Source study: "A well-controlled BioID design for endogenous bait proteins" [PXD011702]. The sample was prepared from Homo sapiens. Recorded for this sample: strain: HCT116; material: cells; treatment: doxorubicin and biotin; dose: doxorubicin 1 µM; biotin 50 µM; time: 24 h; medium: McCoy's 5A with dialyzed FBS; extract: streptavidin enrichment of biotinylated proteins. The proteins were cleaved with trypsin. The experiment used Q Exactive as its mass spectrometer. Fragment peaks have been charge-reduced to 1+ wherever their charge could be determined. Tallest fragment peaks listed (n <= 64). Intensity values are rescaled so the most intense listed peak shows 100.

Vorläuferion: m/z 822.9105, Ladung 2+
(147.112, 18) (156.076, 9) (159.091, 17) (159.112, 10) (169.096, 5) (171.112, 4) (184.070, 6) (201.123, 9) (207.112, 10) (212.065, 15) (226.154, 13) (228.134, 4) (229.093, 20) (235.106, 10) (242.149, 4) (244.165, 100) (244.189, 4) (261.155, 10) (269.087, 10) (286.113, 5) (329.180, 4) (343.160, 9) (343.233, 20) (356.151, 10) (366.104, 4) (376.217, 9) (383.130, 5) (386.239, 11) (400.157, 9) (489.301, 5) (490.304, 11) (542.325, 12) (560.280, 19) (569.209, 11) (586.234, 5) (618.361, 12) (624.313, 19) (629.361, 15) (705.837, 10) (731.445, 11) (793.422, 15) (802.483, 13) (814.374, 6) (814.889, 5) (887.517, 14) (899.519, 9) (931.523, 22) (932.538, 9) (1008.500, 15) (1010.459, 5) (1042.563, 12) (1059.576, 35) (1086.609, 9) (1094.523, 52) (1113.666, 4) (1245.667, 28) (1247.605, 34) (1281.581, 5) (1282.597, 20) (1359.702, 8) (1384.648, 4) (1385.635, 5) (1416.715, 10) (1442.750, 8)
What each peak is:
147.112,y1 +K
244.165,y2 +P
343.233,y3 +V
490.304,y4 +F
618.361,y5 +Q
731.445,y6 +L
802.483,y7 +A
931.523,y8 +E
1059.576,y9 +Q
1245.667,y10 +W
1359.702,y11 +N
1416.715,y12 +G
229.093,b2 +NN
286.113,b3 +G
400.157,b4 +N
586.234,b5 +W
226.154,y2-H2O
1042.563,y9-NH3
212.065,b2-NH3
269.087,b3-NH3
383.130,b4-NH3
569.209,b5-NH3
1384.648,b12-NH3
242.149,int LQ
159.091,imm. W
Peptide: NNGNWQEALQFVPK
Posterior probability: 99%
Close rivals: none in contention
Chemical formula: C74H109N21O22 | Theoretical neutral mass: 1643.8056 Da | Explained intensity: 50% | Bond coverage: 12 of 13 | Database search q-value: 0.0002 | Observed mass: 1643.806 Da